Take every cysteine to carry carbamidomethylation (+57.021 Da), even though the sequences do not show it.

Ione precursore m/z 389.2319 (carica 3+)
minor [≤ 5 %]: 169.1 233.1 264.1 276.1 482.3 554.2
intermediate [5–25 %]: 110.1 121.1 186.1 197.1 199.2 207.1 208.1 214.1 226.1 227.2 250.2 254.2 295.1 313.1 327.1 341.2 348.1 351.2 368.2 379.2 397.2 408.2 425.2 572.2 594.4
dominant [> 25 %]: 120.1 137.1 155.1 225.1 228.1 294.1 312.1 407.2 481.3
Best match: SHSIFLINVK[Label:13C(6)15N(2)] (0.99)
Chemical formula: C48[13C]6H88N12[15N]2O14
Matched intensity: 73%
Cleavages seen: 8 of 9
Protein: Kinesin-1 heavy chain (KIF5B, P33176)
Location: 204-213
Taxon: Homo sapiens
Observed mass: 1164.674 Da
Annotated peaks: H immonium 110.1 | F immonium 120.1 | y1-H2O 137.1 | y1 155.1 | a2 197.1 | b2-H2O 207.1 | b2 225.1 | y2 254.2 | b3-H2O 294.1 | b3 312.1 | y3-NH3 351.2 | y3 368.2 | a4 397.2 | b4-H2O 407.2 | b4-H2O M+1 408.2 | b4 425.2 | y4 481.3 | y4 M+1 482.3 | b5-H2O 554.2 | b5 572.2 | y5 594.4

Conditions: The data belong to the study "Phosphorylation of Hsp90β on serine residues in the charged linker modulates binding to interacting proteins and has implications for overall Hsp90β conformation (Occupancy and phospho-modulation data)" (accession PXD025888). Sample source (organism): Homo sapiens. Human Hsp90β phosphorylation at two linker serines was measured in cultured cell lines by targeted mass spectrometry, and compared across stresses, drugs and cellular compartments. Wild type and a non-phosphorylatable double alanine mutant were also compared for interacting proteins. The spectra were recorded on Orbitrap Fusion. Fragments were measured at unit resolution, so match them within 0.5 m/z.